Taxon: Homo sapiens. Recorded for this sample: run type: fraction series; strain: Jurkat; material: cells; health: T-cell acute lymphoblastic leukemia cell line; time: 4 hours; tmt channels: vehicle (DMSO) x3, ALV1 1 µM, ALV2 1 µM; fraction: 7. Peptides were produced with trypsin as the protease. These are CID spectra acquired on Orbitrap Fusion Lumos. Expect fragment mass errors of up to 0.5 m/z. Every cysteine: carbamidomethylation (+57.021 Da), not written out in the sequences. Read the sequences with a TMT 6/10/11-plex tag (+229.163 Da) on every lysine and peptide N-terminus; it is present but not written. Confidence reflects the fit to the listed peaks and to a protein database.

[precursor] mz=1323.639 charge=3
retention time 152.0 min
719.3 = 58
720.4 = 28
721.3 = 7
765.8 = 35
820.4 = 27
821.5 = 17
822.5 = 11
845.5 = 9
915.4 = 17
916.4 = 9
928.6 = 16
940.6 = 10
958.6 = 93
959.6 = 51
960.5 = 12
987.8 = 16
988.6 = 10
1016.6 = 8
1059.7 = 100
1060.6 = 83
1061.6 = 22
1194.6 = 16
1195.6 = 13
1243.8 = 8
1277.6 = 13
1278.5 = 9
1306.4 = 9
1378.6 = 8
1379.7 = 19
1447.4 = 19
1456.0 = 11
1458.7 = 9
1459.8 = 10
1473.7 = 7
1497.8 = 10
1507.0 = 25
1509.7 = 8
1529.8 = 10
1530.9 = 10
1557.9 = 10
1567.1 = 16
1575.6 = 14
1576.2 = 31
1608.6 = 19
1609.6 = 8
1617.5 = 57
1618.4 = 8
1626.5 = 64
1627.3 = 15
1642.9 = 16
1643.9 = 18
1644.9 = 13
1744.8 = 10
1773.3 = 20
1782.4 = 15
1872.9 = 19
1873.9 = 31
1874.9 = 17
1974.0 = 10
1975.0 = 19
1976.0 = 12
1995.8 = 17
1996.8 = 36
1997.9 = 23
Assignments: y7 at 719.3 | y8 +T at 820.4 | y12 at 1194.6 | y19 at 1995.8 | b7 at 845.5 | b8 +L at 958.6 | b9 +T at 1059.7 | b11 +PS at 1243.8 | b13 +SQ at 1458.7 | b14 +A at 1529.8 | b15 +L at 1642.9 | b17 +TE at 1872.9 | b18 +T at 1974.0 | b18(2+) at 987.8 | b29(2+) at 1575.6 | b8-H2O at 940.6 | b28-H2O(2+) at 1530.9 | y7 13C at 720.4 | y8 13C at 821.5 | b8 13C at 959.6 | b9 13C at 1060.6 | y12 13C at 1195.6 | b13 13C at 1459.8 | b15 13C at 1643.9
Sequence: SPAGTTTLTPSSQALTETPTSSDWQSTDATPTLTNSS, 0.90
Modifications: only the fixed ones
Molecular formula: C163[13C]4H267N42[15N]O68
Calculated mass: 3967.8861 Da
Intensity explained: 48%
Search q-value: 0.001
Protein: Glycogen synthase kinase-3 alpha (GSK3A, P49840)
Residues: 447-483
Stretches of unproven order: S1-T7, P10-S11, S12-Q13, T16-E17, P19-Q25, S26-A29, P31-S37